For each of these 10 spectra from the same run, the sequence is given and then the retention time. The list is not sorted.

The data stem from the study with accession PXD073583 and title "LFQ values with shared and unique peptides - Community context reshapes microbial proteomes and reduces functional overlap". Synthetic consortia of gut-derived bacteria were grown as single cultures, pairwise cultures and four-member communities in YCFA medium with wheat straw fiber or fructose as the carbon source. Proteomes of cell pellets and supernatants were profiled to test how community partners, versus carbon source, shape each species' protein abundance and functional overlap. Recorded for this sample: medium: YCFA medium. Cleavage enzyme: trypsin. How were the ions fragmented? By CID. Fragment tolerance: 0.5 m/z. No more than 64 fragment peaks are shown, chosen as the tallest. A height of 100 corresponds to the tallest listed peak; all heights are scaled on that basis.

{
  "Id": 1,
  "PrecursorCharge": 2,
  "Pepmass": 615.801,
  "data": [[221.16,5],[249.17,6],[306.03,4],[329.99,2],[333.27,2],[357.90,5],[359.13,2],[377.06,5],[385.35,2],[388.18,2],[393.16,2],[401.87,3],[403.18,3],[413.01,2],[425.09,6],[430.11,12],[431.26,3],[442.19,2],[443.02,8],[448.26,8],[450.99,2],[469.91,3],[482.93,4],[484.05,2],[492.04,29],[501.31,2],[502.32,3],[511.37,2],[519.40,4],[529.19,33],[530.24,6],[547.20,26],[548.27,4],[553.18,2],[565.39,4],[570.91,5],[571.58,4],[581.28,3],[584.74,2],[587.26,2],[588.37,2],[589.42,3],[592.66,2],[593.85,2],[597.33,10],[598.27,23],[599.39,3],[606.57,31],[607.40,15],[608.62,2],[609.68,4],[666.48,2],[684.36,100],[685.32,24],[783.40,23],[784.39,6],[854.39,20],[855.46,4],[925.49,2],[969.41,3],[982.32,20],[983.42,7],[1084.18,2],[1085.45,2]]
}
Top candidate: TFGAAVPGHMDK
Chance of being right: 99%
Fragment annotation: 221.16 a2, 249.17 b2, 306.03 b3, 377.06 b4, 393.16 y3, 430.11 b5-H2O, 431.26 b5-H2O 13C, 448.26 b5, 492.04 y10 2+, 529.19 b6-H2O, 547.20 b6, 548.27 b6 13C, 565.39 y11 2+, 587.26 y5, 606.57 prec-H2O 2+, 684.36 y6, 685.32 y6 13C, 783.40 y7, 784.39 y7 13C, 854.39 y8, 855.46 y8 13C, 925.49 y9, 969.41 b10, 982.32 y10, 983.42 y10 13C
RT (min): 30.3

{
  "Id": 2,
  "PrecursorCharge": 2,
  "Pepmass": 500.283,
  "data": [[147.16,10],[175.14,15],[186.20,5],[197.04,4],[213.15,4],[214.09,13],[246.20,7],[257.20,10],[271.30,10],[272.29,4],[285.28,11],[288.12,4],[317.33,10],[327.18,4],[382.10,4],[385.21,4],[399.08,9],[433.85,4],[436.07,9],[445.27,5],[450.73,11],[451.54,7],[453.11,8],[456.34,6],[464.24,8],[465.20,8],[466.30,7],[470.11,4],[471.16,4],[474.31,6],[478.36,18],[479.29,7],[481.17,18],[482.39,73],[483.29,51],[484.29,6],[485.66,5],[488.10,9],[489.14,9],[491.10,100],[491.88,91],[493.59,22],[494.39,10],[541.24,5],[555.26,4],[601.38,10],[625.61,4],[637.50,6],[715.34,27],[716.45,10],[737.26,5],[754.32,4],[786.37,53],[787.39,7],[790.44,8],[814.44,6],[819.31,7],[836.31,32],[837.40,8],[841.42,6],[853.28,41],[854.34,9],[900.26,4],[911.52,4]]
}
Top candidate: VNANVGQAVK
Chance of being right: 99%
Fragment annotation: 147.16 y1, 186.20 a2, 197.04 b2-NH3, 214.09 b2, 246.20 y2, 257.20 a3, 285.28 b3, 317.33 y3, 382.10 b4-NH3, 399.08 b4, 445.27 y4, 450.73 y9 2+, 481.17 b5-NH3, 491.10 prec-H2O 2+, 555.26 b6, 601.38 y6, 715.34 y7, 716.45 y7 13C, 737.26 b8-NH3, 754.32 b8, 786.37 y8, 787.39 y8 13C, 836.31 b9-NH3, 837.40 b9-NH3 13C, 853.28 b9, 854.34 b9 13C
RT (min): 18.8

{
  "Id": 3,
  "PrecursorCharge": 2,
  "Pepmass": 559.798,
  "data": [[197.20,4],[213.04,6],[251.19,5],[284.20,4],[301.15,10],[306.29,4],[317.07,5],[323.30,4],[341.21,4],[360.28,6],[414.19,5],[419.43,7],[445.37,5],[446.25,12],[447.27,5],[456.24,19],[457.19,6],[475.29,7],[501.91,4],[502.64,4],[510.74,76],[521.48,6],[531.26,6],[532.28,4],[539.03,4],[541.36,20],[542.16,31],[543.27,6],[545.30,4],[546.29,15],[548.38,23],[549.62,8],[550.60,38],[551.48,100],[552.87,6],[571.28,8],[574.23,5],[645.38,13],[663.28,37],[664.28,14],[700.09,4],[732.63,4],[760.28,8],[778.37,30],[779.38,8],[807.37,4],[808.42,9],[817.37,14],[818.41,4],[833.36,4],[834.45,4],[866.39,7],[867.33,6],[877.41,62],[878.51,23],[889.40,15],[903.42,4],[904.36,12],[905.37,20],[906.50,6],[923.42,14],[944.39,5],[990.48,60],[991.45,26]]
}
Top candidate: KLVDDEIMR
Chance of being right: 99%
Fragment annotation: 306.29 y2, 341.21 b3, 456.24 b4, 457.19 b4 13C, 531.26 y4-NH3, 548.38 y4, 550.60 prec-H2O 2+, 571.28 b5, 645.38 y5-H2O, 663.28 y5, 664.28 y5 13C, 760.28 y6-H2O, 778.37 y6, 779.38 y6 13C, 877.41 y7, 878.51 y7 13C, 944.39 b8, 990.48 y8, 991.45 y8 13C
RT (min): 35.9

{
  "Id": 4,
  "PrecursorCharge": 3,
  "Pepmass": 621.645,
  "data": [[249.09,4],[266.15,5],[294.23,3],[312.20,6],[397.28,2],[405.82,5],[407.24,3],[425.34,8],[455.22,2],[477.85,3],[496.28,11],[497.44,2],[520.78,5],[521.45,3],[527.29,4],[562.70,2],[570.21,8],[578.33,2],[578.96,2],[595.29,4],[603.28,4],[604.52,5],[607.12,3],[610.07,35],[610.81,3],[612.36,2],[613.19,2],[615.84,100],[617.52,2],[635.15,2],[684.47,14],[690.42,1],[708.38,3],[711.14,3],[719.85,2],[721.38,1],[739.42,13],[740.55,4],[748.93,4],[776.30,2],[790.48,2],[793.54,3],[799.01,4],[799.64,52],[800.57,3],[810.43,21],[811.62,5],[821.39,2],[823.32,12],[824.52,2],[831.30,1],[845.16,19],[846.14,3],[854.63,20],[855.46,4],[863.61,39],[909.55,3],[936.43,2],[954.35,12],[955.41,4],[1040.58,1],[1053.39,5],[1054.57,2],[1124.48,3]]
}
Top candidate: HQTEVIDMVANEAIHR
Chance of being right: 99%
Fragment annotation: 266.15 b2, 294.23 y2-H2O, 312.20 y2, 405.82 y7 2+, 407.24 y3-H2O, 425.34 y3, 477.85 b8 2+, 496.28 y4, 497.44 y4 13C, 520.78 y9 2+, 595.29 b5, 610.81 b11-H2O 2+, 615.84 prec-H2O 3+, 684.47 y12 2+ or b12 2+, 708.38 b6, 719.85 b13 2+, 739.42 y6, 740.55 y6 13C, 748.93 y13 2+, 799.64 y14 2+, 810.43 y7, 811.62 y7 13C, 823.32 b7, 824.52 b7 13C, 845.16 b15 2+, 854.63 y15-H2O 2+, 863.61 y15 2+, 909.55 y8, 936.43 b8-H2O, 954.35 b8, 955.41 b8 13C, 1040.58 y9, 1053.39 b9, 1054.57 b9 13C, 1124.48 b10
RT (min): 50.7

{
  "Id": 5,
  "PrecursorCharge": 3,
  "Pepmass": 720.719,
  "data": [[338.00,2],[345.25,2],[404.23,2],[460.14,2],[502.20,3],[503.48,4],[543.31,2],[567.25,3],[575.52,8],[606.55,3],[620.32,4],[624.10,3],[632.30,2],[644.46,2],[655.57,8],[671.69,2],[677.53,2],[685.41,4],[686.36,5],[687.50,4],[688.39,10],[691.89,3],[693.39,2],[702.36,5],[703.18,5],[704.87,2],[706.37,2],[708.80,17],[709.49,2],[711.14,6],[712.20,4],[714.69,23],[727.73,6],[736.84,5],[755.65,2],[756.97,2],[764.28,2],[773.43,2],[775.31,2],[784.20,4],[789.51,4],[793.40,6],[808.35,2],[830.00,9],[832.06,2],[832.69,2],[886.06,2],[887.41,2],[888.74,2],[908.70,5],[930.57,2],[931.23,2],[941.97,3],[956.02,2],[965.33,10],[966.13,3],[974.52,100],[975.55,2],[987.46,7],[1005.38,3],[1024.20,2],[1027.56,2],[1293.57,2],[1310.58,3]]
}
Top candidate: VISSDLGLELKDTTLDDLGR
Chance of being right: 99%
Fragment annotation: 345.25 y3, 502.20 b5, 503.48 y9 2+, 575.52 y5, 624.10 y11 2+, 686.36 b13 2+, 688.39 y6, 714.69 prec-H2O 3+, 773.43 y14 2+, 789.51 y7, 830.00 y15 2+, 908.70 b17 2+, 931.23 y17 2+, 965.33 b18 2+, 974.52 y18 2+, 987.46 y9-H2O
RT (min): 71.3

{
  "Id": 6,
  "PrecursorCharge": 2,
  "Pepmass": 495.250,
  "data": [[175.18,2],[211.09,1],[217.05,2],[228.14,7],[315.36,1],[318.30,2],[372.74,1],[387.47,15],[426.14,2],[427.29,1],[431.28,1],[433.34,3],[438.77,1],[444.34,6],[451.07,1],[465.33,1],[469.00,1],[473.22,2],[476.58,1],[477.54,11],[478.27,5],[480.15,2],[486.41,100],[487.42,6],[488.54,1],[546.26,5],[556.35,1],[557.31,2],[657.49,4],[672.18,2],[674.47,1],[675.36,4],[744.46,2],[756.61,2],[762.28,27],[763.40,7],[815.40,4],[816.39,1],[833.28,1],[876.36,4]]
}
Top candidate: INSELDNGK
Chance of being right: 99%
Fragment annotation: 217.05 y4 2+, 228.14 b2, 318.30 y3, 433.34 y4, 444.34 b4, 486.41 prec-H2O 2+, 546.26 y5, 657.49 y6-H2O, 675.36 y6, 744.46 y7-H2O, 762.28 y7, 763.40 y7 13C, 815.40 a8, 876.36 y8
RT (min): 18.2

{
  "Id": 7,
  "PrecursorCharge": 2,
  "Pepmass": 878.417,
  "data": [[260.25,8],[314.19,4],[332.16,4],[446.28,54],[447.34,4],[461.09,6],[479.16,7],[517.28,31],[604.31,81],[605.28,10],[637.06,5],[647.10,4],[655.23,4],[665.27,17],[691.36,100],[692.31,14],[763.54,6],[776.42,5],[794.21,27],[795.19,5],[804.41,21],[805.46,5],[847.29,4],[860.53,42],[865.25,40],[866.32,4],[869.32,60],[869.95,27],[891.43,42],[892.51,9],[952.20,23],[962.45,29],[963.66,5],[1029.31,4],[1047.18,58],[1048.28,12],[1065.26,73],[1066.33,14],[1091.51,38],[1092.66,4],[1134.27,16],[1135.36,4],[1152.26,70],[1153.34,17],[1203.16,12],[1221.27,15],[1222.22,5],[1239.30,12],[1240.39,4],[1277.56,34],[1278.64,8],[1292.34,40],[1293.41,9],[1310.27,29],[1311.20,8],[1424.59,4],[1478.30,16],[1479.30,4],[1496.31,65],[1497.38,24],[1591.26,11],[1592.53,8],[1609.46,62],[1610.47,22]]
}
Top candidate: DDTFWEASLSSAWLK
Chance of being right: 99%
Fragment annotation: 260.25 y2, 332.16 b3, 446.28 y3 or y8 2+, 461.09 b4-H2O, 479.16 b4, 517.28 y4, 604.31 y5, 605.28 y5 13C, 637.06 a5, 647.10 b5-H2O, 665.27 b5, 691.36 y6, 692.31 y6 13C, 763.54 y13 2+, 794.21 b6, 795.19 b6 13C, 804.41 y7, 805.46 y7 13C, 847.29 b7-H2O, 865.25 b7, 866.32 b7 13C, 869.32 prec-H2O 2+, 891.43 y8, 892.51 y8 13C, 952.20 b8, 962.45 y9, 1065.26 b9, 1066.33 b9 13C, 1091.51 y10, 1092.66 y10 13C, 1134.27 b10-H2O, 1135.36 b10-H2O 13C, 1152.26 b10, 1153.34 b10 13C, 1239.30 b11, 1240.39 b11 13C, 1277.56 y11, 1278.64 y11 13C, 1424.59 y12
RT (min): 76.6

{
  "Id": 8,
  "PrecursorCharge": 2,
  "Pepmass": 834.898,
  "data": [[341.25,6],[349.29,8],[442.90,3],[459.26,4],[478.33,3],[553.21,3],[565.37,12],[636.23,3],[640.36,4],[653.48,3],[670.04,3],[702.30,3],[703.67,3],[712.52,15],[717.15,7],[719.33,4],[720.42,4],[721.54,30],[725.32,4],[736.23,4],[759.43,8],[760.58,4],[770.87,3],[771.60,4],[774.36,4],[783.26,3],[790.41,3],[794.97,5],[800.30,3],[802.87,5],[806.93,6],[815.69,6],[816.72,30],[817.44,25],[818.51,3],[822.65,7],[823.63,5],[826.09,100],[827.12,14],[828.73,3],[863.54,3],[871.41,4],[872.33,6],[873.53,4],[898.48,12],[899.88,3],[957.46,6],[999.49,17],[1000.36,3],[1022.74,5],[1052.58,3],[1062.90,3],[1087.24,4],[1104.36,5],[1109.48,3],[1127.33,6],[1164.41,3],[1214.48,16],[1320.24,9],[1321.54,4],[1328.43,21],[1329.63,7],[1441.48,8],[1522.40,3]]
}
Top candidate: NIINSQTWM(+15.99)SETTK
Chance of being right: 99%
Fragment annotation: 341.25 b3, 349.29 y3, 478.33 y4, 565.37 y5, 653.48 b6-NH3, 712.52 y6 or y12-H2O 2+, 721.54 y12 2+, 771.60 b7, 826.09 prec-H2O 2+, 898.48 y7, 957.46 b8, 999.49 y8, 1000.36 y8 13C, 1109.48 y9-H2O, 1214.48 y10, 1328.43 y11, 1329.63 y11 13C
RT (min): 46.4

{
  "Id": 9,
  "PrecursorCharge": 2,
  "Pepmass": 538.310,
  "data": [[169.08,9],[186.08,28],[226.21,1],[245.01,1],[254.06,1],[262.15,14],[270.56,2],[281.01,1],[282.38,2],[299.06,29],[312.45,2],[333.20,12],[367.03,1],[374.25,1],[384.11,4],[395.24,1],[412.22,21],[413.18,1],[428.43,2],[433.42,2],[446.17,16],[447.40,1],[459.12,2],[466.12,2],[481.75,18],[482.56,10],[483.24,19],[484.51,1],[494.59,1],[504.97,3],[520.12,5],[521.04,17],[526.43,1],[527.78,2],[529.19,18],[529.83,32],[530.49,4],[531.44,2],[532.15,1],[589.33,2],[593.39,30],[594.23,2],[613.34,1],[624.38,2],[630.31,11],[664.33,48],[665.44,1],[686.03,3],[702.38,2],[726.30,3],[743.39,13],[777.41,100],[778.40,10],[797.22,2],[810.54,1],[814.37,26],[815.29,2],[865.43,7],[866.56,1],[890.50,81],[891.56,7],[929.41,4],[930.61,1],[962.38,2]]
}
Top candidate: GQIIAFLADK
Chance of being right: 99%
Fragment annotation: 169.08 b2-NH3, 186.08 b2, 262.15 y2, 299.06 b3, 333.20 y3, 384.11 a4, 412.22 b4, 413.18 b4 13C, 446.17 y4, 466.12 b5-NH3, 483.24 b5, 529.19 prec-H2O 2+, 593.39 y5, 594.23 y5 13C, 630.31 b6, 664.33 y6, 665.44 y6 13C, 726.30 b7-NH3, 743.39 b7, 777.41 y7, 778.40 y7 13C, 814.37 b8, 815.29 b8 13C, 890.50 y8, 891.56 y8 13C, 929.41 b9, 930.61 b9 13C
RT (min): 60.8

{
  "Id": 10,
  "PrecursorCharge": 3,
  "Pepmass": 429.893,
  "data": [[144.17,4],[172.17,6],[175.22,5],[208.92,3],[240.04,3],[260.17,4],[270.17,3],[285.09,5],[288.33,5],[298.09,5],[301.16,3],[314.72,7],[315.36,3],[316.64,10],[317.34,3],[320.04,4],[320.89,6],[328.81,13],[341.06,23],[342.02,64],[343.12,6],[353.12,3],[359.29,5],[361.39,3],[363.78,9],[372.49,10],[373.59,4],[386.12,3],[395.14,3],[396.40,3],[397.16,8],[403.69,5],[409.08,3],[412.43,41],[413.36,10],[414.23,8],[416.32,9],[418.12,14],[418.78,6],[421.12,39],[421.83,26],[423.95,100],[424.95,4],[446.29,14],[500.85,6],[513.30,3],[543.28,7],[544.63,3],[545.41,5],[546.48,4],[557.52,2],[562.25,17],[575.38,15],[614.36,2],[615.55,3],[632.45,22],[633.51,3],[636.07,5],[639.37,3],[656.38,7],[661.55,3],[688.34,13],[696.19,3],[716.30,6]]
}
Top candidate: QREEISEQIR
Chance of being right: 99%
Fragment annotation: 175.22 y1, 288.33 y2, 316.64 y5 2+, 328.81 b5 2+, 372.49 b6 2+, 397.16 b3-NH3, 416.32 y3, 423.95 prec-H2O 3+, 543.28 b4, 545.41 y4, 632.45 y5, 633.51 y5 13C, 656.38 b5
RT (min): 25.8